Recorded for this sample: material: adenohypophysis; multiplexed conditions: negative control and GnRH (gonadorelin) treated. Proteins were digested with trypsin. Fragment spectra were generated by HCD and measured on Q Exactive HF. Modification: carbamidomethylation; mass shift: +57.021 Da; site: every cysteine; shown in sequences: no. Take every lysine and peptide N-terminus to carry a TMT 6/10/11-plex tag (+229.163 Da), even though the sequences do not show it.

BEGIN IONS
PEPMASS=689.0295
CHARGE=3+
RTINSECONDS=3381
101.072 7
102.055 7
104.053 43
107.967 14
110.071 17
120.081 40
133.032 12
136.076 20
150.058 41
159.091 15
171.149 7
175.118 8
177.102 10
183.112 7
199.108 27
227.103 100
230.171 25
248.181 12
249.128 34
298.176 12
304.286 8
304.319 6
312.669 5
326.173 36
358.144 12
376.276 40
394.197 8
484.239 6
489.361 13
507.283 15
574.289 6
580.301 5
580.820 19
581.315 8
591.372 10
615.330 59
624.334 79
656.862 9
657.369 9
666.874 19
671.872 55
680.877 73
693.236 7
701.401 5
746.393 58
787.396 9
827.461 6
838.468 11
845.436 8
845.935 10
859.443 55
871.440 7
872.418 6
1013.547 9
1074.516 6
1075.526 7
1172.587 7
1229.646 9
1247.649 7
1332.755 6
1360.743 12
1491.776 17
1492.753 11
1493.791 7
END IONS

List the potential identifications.
1) RGNDDLLFSIMPEVVM (99%)

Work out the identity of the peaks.
102.06: immonium E | 104.05: immonium M | 120.08: immonium F | 150.06: y1 | 199.11: PE-CO internal | 227.10: PE internal | 230.17: intact tag | 249.13: y2 | 326.17: PEV internal | 358.14: MPE internal | 394.20: b5^2+ | 507.28: b7^2+ | 574.29: y5 | 580.82: b8^2+ | 615.33: b9-H2O^2+ | 624.33: b9^2+ | 671.87: b10-H2O^2+ | 680.88: b10^2+ | 746.39: b11^2+ | 787.40: b5 | 859.44: b13^2+ | 1013.55: b7 | 1229.65: b9-H2O | 1247.65: b9 | 1332.76: a10 | 1360.74: b10 | 1491.78: b11

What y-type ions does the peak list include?
y1, y2 and y5.

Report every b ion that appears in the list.
b5, b7, b8, b9, b10, b11 and b13.

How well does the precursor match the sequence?
Taking 689.0268 as the calculated m/z, the error equals +3.9 ppm.